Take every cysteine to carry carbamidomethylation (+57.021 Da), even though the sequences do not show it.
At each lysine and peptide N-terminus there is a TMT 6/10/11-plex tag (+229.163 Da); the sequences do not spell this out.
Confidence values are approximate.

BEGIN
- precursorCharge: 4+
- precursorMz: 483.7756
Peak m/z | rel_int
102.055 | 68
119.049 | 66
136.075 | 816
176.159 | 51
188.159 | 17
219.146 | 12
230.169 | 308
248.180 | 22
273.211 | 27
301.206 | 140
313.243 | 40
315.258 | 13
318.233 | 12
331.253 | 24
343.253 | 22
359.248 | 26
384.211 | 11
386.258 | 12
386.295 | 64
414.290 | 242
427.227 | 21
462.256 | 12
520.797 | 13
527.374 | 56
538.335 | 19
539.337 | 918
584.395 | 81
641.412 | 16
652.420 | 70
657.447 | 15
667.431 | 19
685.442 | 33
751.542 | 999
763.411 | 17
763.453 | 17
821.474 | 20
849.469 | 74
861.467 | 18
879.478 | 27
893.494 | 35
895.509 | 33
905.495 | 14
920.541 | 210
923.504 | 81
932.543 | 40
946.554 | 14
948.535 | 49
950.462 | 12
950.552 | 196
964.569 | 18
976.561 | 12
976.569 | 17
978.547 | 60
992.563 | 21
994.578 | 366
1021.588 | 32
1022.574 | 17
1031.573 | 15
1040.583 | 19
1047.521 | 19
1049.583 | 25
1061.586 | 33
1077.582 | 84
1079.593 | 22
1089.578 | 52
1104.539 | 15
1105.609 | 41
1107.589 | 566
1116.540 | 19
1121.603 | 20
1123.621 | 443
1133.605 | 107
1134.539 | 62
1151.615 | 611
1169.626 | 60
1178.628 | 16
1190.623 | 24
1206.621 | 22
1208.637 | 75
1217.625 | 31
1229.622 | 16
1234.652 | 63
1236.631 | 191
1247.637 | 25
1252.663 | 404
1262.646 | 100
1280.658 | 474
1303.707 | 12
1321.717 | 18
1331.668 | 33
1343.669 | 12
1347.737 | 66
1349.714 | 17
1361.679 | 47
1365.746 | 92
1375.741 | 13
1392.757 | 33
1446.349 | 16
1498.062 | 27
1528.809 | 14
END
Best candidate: AILGTLSVEEIYK and a calcium ion in place of two protons (+37.947 Da), position not fixed by the fragments (90%)
Measured neutral mass: 1931.073 Da
Annotation: 539.337: y2 | 652.420: y3 | 1047.521: y6 | 1247.637: y8 | 301.206: b1 | 414.290: b2 | 527.374: b3 | 584.395: b4 | 685.442: b5 | 1151.615: b9 | 1280.658: b10 | 359.248: y1-NH3 | 763.453: y4-H2O | 1116.540: y7-H2O | 1229.622: y8-H2O | 1331.668: y9-NH3 | 667.431: b5-H2O | 1133.605: b9-H2O | 1262.646: b10-H2O | 1375.741: b11-H2O | 273.211: a1 | 386.295: a2 | 657.447: a5 | 1123.621: a9 | 1252.663: a10 | 102.055: Imm-E | 136.075: Imm-Y | 230.169: whole tag

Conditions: This one is from Nematostella vectensis. Experimental condition: material: decellularized mesoglea (extracellular matrix). Enzyme used for proteolysis: trypsin. MS/MS acquired on Q Exactive.